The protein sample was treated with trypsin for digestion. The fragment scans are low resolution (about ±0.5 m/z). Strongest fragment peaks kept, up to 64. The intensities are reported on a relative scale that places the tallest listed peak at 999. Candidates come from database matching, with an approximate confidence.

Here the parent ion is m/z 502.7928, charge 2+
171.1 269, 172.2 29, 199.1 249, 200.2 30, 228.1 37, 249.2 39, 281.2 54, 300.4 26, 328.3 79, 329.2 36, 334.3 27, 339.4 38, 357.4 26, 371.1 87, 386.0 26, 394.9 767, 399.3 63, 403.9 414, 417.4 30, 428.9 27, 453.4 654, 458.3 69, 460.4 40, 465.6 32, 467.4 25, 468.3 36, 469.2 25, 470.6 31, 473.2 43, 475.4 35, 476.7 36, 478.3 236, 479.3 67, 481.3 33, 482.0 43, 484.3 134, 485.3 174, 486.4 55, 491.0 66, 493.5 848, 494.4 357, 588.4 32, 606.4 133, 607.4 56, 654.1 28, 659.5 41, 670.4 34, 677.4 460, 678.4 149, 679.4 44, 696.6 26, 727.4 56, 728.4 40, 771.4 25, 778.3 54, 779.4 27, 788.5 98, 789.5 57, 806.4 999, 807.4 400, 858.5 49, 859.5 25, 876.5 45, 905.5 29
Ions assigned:
m/z 806.4: y7
m/z 493.5: precursor-H2O^2
m/z 394.9: y7-H2O^2
m/z 453.4: y8^2
m/z 677.4: y6
m/z 403.9: y7^2
m/z 807.4: y7 iso1
m/z 171.1: a2
m/z 199.1: b2
m/z 478.3: y4
m/z 678.4: y6 iso1
m/z 606.4: y5
m/z 788.5: y7-H2O
m/z 328.3: b3
m/z 479.3: y4 iso1
m/z 399.3: b4
m/z 858.5: b8
m/z 659.5: y6-H2O
m/z 588.4: y5-H2O
m/z 905.5: y8
m/z 859.5: b8 iso1
m/z 771.4: b7
Likeliest peptide: VVEAKPFSK (99%)
Precursor error: +0.8 ppm; Cleavages seen: 7 of 8; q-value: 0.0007; Order not fixed by the main ion series: P6-F7